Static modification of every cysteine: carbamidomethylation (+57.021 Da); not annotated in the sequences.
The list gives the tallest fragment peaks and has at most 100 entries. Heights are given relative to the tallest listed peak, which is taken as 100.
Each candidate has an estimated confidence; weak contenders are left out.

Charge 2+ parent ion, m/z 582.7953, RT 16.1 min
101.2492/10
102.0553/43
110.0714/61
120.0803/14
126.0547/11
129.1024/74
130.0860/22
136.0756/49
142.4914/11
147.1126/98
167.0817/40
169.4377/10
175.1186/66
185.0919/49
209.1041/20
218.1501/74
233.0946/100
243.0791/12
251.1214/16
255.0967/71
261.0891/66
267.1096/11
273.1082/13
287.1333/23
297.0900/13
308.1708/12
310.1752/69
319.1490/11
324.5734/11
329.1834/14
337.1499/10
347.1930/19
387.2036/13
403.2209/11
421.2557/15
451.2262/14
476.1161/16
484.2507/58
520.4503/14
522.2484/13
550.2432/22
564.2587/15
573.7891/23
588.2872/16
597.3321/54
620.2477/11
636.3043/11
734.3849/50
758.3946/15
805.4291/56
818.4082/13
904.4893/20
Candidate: EMVAHLHEAK (confidence 99%)
Formula: C50H81N15O15S | Theoretical neutral mass: 1163.5757 Da | Mass error: +0.3 ppm | Matched intensity: 61% | Bonds covered: 8 of 9 | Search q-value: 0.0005 | Stretches of unproven order: E1-M2
Marked peaks:
* 233.0946 = a2
* 147.1126 = y1
* 129.1024 = y1-H2O
* 218.1501 = y2
* 261.0891 = b2
* 110.0714 = immonium H
* 484.2507 = y4
* 805.4291 = y7
* 597.3321 = y5
* 734.3849 = y6
* 102.0553 = a1
* 573.7891 = precursor-H2O(2+)
* 550.2432 = b5-H2O
* 130.0860 = y1-NH3
* 209.1041 = internal AH
* 904.4893 = y8
* 347.1930 = y3
* 421.2557 = internal VAHL
* 329.1834 = y3-H2O
* 451.2262 = internal LHEA
* 818.4082 = b7
* 243.0791 = b2-H2O
* 308.1708 = internal VAH
* 403.2209 = y7(2+)
* 267.1096 = internal HE

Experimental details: The peptides come from proteins digested with trypsin. Measured on Q Exactive.